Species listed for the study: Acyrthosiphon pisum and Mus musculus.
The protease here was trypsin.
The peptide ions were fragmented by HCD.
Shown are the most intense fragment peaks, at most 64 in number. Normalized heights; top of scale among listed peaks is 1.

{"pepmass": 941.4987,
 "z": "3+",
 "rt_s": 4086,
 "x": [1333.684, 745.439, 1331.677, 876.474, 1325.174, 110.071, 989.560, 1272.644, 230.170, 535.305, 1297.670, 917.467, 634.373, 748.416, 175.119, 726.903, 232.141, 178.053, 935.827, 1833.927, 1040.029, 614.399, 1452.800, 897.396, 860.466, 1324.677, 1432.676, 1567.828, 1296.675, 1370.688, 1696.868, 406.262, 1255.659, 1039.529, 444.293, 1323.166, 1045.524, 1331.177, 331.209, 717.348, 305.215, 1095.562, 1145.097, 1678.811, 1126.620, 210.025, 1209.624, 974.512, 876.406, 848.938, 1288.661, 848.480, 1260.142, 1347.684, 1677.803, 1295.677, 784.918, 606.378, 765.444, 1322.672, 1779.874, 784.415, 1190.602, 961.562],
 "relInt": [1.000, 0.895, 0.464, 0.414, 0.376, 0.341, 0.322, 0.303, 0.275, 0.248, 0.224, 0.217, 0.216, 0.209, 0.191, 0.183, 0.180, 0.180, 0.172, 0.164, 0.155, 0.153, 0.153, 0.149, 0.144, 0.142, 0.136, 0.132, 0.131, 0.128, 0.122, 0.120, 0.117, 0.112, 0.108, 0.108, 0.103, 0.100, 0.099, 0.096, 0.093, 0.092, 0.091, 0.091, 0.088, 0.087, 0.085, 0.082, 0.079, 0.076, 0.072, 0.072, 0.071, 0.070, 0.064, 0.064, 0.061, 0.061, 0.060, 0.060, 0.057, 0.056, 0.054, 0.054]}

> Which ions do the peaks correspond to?
- 175.119: y1 +R
- 232.141: y2 +G
- 331.209: y3 +V
- 444.293: y4 +L
- 614.399: y6 +GL
- 745.439: y7 +M
- 860.466: y8 +D
- 1452.800: y10 +C(+57.02)K(+304.21)
- 726.903: y10^2
- 1567.828: y11 +D
- 784.415: y11^2
- 1696.868: y12 +E
- 848.938: y12^2
- 1833.927: y13 +H
- 917.467: y13^2
- 406.262: b1 +(+304.21)-T
- 535.305: b2 +E
- 634.373: b3 +V
- 748.416: b4 +N
- 876.474: b5 +Q
- 989.560: b6 +I
- 1126.620: b7 +H
- 1255.659: b8 +E
- 1370.688: b9 +D
- 1039.529: b12^2 +C(+57.02)K(+304.21)D
- 1324.677: b18^2
- 606.378: a3
- 848.480: a5
- 961.562: a6
- 935.827: parent-NH3^3
- 110.071: imm. H
- 305.215: intact tag
- 784.918: y11^2+i
- 1040.029: b12^2+i
- 1325.174: b18^2+i

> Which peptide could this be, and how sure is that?
1) (+304.21)-TEVNQIHEDC(+57.02)K(+304.21)DMGLLVGR: 99%

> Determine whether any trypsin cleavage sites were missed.
Yes: after K11 (1 in all).

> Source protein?
Alanine--glyoxylate aminotransferase 2, mitochondrial (Agxt2, Q3UEG6, Mus musculus), residues 454 to 472.

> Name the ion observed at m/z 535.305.
The signal at m/z 535.305 corresponds to b2, namely the first 2 residues (TE), charge 1+.